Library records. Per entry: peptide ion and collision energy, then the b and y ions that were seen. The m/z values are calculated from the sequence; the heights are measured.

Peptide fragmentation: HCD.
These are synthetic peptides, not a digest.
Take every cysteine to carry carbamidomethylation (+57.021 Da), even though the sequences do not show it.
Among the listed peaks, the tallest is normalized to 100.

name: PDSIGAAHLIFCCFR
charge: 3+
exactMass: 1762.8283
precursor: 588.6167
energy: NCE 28
peakList:
  175.119: 4  # y1
  213.087: 44  # b2
  300.119: 23  # b3
  321.628: 2  # y4^2
  322.187: 3  # y2
  375.182: 73  # b8^2
  413.203: 6  # b4
  431.725: 49  # b9^2
  482.218: 4  # y3
  488.267: 15  # b10^2
  541.262: 2  # b6
  561.801: 2  # b11^2
  576.776: 20  # y8^2
  612.294: 16  # y9^2
  612.299: 16  # b7
  642.249: 17  # y4
  647.813: 8  # y10^2
  676.324: 77  # y11^2
  732.866: 25  # y12^2
  749.358: 14  # b8
  776.382: 100  # y13^2
  789.317: 57  # y5
  833.895: 94  # y14^2
  862.442: 4  # b9
  902.401: 50  # y6
  1015.485: 27  # y7
  1152.544: 6  # y8
  1223.581: 2  # y9

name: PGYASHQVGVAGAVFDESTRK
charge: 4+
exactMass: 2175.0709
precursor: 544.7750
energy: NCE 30
peakList:
  147.113: 33  # y1
  155.081: 35  # b2
  307.140: 15  # b6^2
  310.672: 10  # y5^2
  318.145: 11  # b3
  368.185: 18  # y6^2
  371.169: 81  # b7^2
  404.262: 6  # y3
  420.704: 20  # b8^2
  441.719: 75  # y7^2
  449.214: 33  # b9^2
  476.214: 6  # b5
  498.749: 30  # b10^2
  521.942: 13  # y15^3
  526.772: 9  # y9^2
  534.267: 19  # b11^2
  555.283: 25  # y10^2
  562.778: 97  # b12^2
  590.801: 44  # y11^2
  596.639: 12  # y17^3
  598.296: 69  # b13^2
  613.273: 21  # b6
  620.336: 69  # y5
  640.336: 7  # y12^2
  647.831: 15  # b14^2
  668.846: 73  # y13^2
  674.673: 7  # y19^3
  693.680: 56  # y20^3
  718.381: 38  # y14^2
  735.363: 100  # y6
  741.331: 10  # b7
  782.410: 14  # y15^2
  840.400: 10  # b8
  843.400: 8  # b17^2
  882.432: 90  # y7
  897.421: 12  # b9
  981.500: 14  # y8
  1109.559: 9  # y10
  1195.585: 15  # b13

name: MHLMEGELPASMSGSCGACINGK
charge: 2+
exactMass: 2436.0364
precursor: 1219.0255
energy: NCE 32
peakList:
  147.113: 1  # y1
  204.134: 9  # y2
  269.107: 99  # b2
  318.177: 23  # y3
  382.191: 100  # b3
  431.261: 8  # y4
  513.231: 18  # b4
  591.292: 17  # y5
  642.274: 29  # b5
  662.329: 4  # y6
  699.295: 12  # b6
  700.292: 2  # y14^2
  719.350: 13  # y7
  748.818: 2  # y15^2
  828.338: 69  # b7
  879.381: 13  # y8
  941.422: 59  # b8
  966.413: 6  # y9
  1023.435: 12  # y10
  1038.475: 2  # b9
  1109.512: 7  # b10
  1110.467: 19  # y11
  1153.505: 4  # y22^2
  1241.507: 11  # y12
  1328.539: 14  # y13
  1399.576: 5  # y14
  1496.629: 76  # y15
  1558.670: 2  # b15
  1609.713: 13  # y16
  1795.777: 8  # y18
  1924.820: 5  # y19

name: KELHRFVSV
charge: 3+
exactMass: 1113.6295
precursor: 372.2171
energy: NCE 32
peakList:
  118.086: 100  # y1
  205.118: 42  # y2
  258.145: 8  # b2
  304.182: 5  # y5^2
  332.698: 19  # b5^2
  372.711: 5  # y6^2
  406.232: 25  # b6^2
  455.767: 23  # b7^2
  499.283: 19  # b8^2
  508.288: 8  # b4
  607.356: 11  # y5
  811.457: 5  # b6

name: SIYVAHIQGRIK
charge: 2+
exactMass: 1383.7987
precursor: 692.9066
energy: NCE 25
peakList:
  147.113: 16  # y1
  201.123: 24  # b2
  364.187: 53  # b3
  426.264: 13  # y7^2
  461.783: 9  # y8^2
  463.255: 29  # b4
  473.319: 21  # y4
  511.317: 35  # y9^2
  534.292: 10  # b5
  563.312: 32  # b10^2
  592.849: 100  # y10^2
  601.378: 38  # y5
  619.854: 26  # b11^2
  671.351: 23  # b6
  714.462: 25  # y6
  784.435: 19  # b7
  851.521: 78  # y7
  912.494: 13  # b8
  922.558: 68  # y8
  1021.627: 27  # y9
  1184.690: 22  # y10

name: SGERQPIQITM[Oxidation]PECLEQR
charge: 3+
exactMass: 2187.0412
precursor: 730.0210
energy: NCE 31
peakList:
  145.061: 1  # b2
  175.119: 5  # y1
  279.635: 2  # b5^2
  303.178: 8  # y2
  328.162: 4  # b6^2
  384.704: 5  # b7^2
  430.204: 4  # b4
  432.220: 5  # y3
  448.733: 22  # b8^2
  466.219: 20  # y7^2
  505.275: 5  # b9^2
  539.736: 5  # y8^2
  545.304: 3  # y4
  555.799: 7  # b10^2
  558.263: 12  # b5
  629.316: 3  # b11^2
  655.316: 1  # b6
  705.335: 13  # y5
  768.400: 26  # b7
  834.377: 5  # y6
  896.458: 33  # b8
  931.430: 100  # y7
  1009.543: 11  # b9
  1078.466: 8  # y8
  1110.590: 3  # b10
  1179.513: 8  # y9
  1257.626: 5  # b11
  1292.597: 1  # y10
  1420.656: 1  # y11

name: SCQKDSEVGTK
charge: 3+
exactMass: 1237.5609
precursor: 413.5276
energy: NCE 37
peakList:
  147.113: 76  # y1
  248.070: 27  # b2
  248.160: 35  # y2
  305.182: 100  # y3
  376.129: 6  # b3
  404.250: 53  # y4
  533.293: 8  # y5
  619.250: 8  # b5
  620.325: 20  # y6
  706.282: 3  # b6
  735.352: 31  # y7
  863.447: 9  # y8

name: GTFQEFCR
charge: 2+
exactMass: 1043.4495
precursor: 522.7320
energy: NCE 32
peakList:
  159.076: 14  # b2
  175.119: 55  # y1
  306.145: 5  # b3
  335.150: 20  # y2
  443.697: 9  # y6^2
  482.218: 58  # y3
  611.261: 100  # y4
  739.319: 64  # y5
  886.388: 30  # y6

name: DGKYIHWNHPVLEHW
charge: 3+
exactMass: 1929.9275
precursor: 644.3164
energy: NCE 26
peakList:
  205.097: 100  # y1
  301.151: 14  # b3
  342.156: 35  # y2
  390.706: 24  # y6^2
  459.235: 18  # y7^2
  464.214: 15  # b4
  507.743: 11  # b8^2
  577.298: 17  # b5
  584.283: 15  # y4
  609.296: 35  # y9^2
  677.826: 30  # y10^2
  714.357: 31  # b6
  730.875: 12  # b12^2
  734.368: 42  # y11^2
  780.404: 83  # y6
  795.397: 54  # b13^2
  815.899: 89  # y12^2
  863.926: 93  # b14^2

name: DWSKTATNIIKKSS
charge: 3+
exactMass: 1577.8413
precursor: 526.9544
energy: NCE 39
peakList:
  106.050: 67  # y1
  193.082: 23  # y2
  281.682: 9  # y5^2
  302.114: 57  # b2
  321.177: 91  # y3
  338.224: 6  # y6^2
  389.146: 8  # b3
  395.245: 14  # y7^2
  445.769: 9  # y8^2
  449.272: 100  # y4
  509.254: 62  # b9^2
  531.811: 12  # y10^2
  562.356: 57  # y5
  595.859: 15  # y11^2
  618.288: 15  # b5
  639.375: 19  # y12^2
  675.440: 14  # y6
  689.325: 11  # b6
  790.373: 6  # b7
  890.531: 10  # y8
  904.416: 12  # b8
  961.568: 7  # y9
  1062.615: 15  # y10